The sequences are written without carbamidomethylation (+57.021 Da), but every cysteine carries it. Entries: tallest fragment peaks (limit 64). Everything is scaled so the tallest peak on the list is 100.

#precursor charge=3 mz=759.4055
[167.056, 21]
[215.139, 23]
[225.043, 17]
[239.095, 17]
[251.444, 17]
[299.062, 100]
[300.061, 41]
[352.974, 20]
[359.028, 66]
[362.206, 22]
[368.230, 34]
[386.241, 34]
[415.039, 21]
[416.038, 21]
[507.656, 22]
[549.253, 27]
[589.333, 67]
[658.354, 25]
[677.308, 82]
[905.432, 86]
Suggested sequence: ASKVVVTKENTTIVEGAGETDK (0.60)
Interpreted peaks:
368.23	b4-H2O
386.24	b4
549.25	y5
677.31	y7
905.43	y9

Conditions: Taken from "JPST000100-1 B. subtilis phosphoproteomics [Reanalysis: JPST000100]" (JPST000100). The sample was prepared from Bacillus subtilis. The sample: extract: phosphopeptide enrichment. Protease for the digest: trypsin. Instrument of acquisition: TripleTOF 5600.